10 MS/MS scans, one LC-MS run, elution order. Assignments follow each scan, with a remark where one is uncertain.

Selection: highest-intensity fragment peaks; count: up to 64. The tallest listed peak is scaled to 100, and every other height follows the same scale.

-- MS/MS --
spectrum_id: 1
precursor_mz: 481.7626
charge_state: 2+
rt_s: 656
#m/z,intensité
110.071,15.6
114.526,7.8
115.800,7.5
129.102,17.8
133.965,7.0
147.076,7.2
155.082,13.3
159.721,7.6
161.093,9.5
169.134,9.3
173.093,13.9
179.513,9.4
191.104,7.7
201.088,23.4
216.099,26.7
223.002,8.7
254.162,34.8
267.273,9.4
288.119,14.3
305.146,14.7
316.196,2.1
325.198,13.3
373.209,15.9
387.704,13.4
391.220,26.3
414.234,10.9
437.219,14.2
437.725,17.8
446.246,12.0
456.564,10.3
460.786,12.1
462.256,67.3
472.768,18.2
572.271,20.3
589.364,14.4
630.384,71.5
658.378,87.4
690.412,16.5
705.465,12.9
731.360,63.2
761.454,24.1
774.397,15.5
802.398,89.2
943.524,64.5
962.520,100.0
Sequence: unidentified

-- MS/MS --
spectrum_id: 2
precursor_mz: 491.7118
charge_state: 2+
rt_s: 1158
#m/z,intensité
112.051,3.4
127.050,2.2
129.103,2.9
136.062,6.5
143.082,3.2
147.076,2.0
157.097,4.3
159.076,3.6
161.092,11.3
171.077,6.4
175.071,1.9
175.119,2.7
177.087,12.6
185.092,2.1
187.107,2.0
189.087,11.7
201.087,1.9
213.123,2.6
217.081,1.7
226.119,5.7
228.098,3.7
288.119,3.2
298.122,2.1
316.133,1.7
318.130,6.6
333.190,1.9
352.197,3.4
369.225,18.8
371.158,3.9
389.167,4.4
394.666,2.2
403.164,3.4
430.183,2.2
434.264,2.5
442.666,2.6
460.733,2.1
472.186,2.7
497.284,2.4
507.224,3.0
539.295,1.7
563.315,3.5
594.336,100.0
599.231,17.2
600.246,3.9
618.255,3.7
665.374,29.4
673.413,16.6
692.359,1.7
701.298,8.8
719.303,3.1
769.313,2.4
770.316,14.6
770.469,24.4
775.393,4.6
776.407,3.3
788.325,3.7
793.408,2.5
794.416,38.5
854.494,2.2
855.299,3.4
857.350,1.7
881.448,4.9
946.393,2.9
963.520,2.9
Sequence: SPMSSQTSSA (prob. 0.90)
Peak labels: {"157.097": "a2", "159.076": "y2-H2O", "177.087": "y2", "185.092": "b2", "298.122": "b3-H2O", "316.133": "b3", "403.164": "b4", "472.186": "b5-H2O", "600.246": "b6-H2O", "618.255": "b6", "701.298": "b7-H2O", "719.303": "b7", "788.325": "b8-H2O"}
Further peaks fit a co-eluting peptide: TSEAPQPPR, 2+, precursor 491.75. Ions: y1 175.119, b2 189.087, b3 318.130, y3 369.225, b4 389.167, y4 497.284, y5 594.336, y6 665.374, y7 794.416, y8 881.448

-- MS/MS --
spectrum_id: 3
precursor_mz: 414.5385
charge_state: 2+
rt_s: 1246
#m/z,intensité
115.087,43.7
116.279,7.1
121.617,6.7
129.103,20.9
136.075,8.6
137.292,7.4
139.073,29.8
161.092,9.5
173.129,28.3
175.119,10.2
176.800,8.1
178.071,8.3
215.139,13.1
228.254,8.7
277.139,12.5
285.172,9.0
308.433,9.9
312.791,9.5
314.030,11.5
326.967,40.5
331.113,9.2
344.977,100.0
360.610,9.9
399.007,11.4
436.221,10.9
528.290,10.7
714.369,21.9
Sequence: not identified

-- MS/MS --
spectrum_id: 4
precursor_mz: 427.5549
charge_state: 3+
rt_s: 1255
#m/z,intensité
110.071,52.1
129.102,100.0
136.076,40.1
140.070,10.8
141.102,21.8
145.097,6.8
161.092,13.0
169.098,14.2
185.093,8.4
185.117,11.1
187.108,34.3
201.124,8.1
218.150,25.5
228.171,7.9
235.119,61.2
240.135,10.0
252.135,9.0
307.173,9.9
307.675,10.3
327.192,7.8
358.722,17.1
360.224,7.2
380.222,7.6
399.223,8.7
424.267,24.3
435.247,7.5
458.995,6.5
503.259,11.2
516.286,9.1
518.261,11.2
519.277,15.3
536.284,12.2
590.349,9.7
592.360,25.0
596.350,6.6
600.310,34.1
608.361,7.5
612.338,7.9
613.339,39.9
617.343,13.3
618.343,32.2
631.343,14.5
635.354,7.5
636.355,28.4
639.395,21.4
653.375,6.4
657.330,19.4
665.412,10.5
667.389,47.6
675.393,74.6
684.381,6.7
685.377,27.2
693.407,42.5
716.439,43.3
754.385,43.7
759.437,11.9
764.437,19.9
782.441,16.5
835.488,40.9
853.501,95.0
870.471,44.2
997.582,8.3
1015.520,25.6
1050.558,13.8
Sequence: ETYQKLNQEK (prob. 0.80) / another sequence or form (prob. 0.20)
Peak labels: {"129.102": "y1-H2O", "136.076": "Imm-Y", "307.173": "y5-H2O(2+)", "380.222": "y6(2+)", "435.247": "y7-H2O(2+)", "503.259": "b8(2+)", "518.261": "y4", "613.339": "y5-H2O", "631.343": "y5", "759.437": "y6", "870.471": "y7-NH3", "1050.558": "y8"}

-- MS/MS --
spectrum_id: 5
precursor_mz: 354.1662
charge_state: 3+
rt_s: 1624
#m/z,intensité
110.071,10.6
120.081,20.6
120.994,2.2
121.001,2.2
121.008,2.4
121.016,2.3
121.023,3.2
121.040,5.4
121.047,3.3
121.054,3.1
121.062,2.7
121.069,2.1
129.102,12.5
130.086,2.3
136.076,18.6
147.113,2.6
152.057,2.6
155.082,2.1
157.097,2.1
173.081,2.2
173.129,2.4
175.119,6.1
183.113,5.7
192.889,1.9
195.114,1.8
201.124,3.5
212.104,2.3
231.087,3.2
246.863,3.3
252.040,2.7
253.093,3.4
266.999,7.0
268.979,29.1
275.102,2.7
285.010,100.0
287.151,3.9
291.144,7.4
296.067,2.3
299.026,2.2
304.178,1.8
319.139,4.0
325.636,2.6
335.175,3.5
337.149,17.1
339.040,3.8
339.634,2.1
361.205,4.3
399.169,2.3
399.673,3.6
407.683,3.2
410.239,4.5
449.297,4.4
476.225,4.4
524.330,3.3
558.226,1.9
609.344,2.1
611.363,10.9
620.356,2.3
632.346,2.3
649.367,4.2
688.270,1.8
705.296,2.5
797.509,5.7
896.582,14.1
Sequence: FRDGNDHSL (prob. 0.65) / another sequence or form (prob. 0.35)
Peak labels: {"110.071": "Imm-H", "120.081": "Imm-F", "201.124": "y2-H2O", "287.151": "b2-NH3", "304.178": "b2", "476.225": "b4", "688.270": "b6-NH3", "705.296": "b6"}

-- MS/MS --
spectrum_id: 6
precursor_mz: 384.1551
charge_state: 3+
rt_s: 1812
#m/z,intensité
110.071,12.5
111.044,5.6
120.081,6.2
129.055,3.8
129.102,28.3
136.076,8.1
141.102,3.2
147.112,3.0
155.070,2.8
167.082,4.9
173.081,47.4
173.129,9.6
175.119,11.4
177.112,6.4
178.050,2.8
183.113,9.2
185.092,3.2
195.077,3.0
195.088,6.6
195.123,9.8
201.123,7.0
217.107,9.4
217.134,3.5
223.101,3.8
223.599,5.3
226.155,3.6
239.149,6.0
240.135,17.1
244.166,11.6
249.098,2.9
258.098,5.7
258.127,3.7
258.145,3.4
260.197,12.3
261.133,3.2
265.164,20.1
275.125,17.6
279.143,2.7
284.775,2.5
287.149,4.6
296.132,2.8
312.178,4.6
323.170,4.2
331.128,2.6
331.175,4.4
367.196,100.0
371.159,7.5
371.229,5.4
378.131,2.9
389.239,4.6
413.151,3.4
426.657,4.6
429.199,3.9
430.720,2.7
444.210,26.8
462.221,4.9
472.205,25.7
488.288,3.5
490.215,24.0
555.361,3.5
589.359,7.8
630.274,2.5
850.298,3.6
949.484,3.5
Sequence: no peptide assigned

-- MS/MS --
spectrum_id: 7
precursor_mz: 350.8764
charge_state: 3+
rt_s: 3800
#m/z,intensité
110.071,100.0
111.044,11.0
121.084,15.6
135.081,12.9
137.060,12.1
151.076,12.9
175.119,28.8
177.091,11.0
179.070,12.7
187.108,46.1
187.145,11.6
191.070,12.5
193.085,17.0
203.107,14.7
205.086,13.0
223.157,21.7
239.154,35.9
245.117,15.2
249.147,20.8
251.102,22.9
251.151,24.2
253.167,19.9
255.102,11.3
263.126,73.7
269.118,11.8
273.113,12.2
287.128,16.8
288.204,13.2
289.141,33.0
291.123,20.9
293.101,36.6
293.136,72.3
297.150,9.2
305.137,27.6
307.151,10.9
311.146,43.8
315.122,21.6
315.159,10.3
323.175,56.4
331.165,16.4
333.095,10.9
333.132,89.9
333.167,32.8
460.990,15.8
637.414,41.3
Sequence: unassigned

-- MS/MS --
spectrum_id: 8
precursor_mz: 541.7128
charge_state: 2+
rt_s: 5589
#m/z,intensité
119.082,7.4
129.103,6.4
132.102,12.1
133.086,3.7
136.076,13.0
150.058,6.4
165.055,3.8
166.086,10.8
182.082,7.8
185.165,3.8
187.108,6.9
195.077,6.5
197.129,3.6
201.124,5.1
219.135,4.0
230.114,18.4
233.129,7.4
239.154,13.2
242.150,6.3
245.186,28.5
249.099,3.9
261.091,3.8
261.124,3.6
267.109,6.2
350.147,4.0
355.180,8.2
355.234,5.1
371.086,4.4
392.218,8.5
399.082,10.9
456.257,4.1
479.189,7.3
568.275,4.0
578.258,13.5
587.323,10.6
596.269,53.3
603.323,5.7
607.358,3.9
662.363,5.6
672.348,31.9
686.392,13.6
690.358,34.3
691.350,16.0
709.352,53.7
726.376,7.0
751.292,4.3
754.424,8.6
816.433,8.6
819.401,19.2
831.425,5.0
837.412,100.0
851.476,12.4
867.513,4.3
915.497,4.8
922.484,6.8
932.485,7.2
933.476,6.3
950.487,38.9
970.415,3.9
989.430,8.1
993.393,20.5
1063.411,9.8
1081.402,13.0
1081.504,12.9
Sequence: unidentified

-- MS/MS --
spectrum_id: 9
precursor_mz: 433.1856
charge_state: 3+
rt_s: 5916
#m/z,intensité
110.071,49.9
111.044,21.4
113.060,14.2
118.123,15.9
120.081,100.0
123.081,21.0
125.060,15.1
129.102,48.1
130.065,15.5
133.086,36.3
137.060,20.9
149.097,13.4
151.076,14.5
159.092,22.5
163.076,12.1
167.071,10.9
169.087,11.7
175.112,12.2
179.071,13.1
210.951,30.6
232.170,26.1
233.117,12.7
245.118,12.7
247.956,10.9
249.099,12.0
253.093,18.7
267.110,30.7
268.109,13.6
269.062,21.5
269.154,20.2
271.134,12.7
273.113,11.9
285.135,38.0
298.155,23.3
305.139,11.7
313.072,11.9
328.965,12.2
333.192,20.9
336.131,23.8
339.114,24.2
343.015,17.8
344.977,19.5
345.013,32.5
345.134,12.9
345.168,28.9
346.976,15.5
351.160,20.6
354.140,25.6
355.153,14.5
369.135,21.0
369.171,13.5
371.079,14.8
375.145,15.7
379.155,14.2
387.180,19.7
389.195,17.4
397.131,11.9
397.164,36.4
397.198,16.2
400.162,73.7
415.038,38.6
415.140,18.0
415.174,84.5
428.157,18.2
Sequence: no peptide assigned

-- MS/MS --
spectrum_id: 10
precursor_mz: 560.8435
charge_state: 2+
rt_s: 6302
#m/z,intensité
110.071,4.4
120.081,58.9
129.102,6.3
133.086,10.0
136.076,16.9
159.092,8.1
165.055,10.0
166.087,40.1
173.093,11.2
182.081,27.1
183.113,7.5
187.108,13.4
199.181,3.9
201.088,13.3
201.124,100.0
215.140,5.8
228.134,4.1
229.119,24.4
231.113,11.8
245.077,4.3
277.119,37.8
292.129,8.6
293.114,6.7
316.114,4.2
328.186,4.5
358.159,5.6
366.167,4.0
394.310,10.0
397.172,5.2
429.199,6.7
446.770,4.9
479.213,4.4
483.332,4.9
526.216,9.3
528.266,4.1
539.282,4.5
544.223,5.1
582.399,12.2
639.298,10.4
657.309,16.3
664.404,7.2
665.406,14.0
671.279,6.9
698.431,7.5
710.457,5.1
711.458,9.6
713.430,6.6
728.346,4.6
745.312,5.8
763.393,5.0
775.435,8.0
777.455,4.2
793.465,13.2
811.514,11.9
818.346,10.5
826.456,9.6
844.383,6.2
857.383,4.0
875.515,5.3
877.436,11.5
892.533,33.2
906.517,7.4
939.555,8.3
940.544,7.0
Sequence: no reliable match

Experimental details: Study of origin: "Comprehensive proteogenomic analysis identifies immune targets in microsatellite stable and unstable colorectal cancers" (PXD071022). Sample: Homo sapiens. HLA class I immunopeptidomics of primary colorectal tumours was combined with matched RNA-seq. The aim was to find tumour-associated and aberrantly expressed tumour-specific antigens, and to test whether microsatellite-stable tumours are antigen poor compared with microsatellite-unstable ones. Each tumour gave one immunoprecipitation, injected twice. Experimental condition: material: primary tumor tissue (colon); clinical group: colorectal adenocarcinoma; extract: HLA class I peptides (W6/32 immunoprecipitation). The peptides went into the measurement without being digested by a protease. Recorded on Orbitrap Ascend.